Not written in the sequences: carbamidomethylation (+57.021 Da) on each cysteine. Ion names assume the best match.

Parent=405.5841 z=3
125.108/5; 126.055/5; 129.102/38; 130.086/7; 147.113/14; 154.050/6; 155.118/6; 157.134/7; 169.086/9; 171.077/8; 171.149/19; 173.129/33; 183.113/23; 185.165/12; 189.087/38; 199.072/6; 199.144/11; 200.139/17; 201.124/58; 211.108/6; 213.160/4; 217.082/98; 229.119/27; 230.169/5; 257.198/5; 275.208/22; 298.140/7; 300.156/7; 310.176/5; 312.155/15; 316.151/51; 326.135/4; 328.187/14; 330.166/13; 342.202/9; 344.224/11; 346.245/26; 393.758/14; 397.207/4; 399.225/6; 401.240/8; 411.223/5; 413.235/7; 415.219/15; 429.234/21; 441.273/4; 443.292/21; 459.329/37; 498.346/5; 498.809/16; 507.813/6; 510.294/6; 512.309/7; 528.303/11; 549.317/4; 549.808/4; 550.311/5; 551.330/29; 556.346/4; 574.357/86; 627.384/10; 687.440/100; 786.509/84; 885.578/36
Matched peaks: {"y1 +K": 147.113, "y2 +K": 275.208, "y3 +A": 346.245, "y4 +L": 459.329, "y4++": 230.169, "y5 +D": 574.357, "y6 +I": 687.440, "y6++": 344.224, "y7 +V": 786.509, "y7++": 393.758, "y8 +V": 885.578, "y8++": 443.292, "y9++ +E": 507.813, "y10++ +S": 551.330, "b2 +LS": 201.124, "b3 +E": 330.166, "b4 +V": 429.234, "b5 +V": 528.303, "y1-H2O": 129.102, "y1-NH3": 130.086, "y2-H2O": 257.198, "y5-H2O": 556.346, "y9-H2O++": 498.809, "b2-H2O": 183.113, "b3-H2O": 312.155, "b4-H2O": 411.223, "b5-H2O": 510.294, "a2": 173.129, "a4": 401.240, "int. VV-CO": 171.149, "int. VI-CO": 185.165, "int. SE-CO": 189.087, "int. SE-H2O": 199.072, "int. VV": 199.144, "int. AK": 200.139, "int. EV-H2O": 211.108, "int. VI": 213.160, "int. SE": 217.082, "int. EV": 229.119, "int. SEV-H2O": 298.140, "int. DLA": 300.156, "int. EVV-H2O": 310.176, "int. SEV": 316.151, "int. EVV": 328.187, "int. IDL": 342.202, "int. SEVV": 415.219, "int. EVVI": 441.273}
Candidate: LSEVVIDLAKK (confidence 99%)
Chemical formula: C55H99N13O17
Monoisotopic mass: 1213.7282 Da
Error: +1.9 ppm
Explained intensity: 92%
Protein match: Cyclin-dependent kinase-like 2 (CDKL2, Q92772)
Species: Homo sapiens
Neutral mass: 1213.730 Da
Order not shown by the fragments: none

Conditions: The sample was prepared from Homo sapiens. The sample was digested using trypsin. The peptide ions were fragmented by HCD.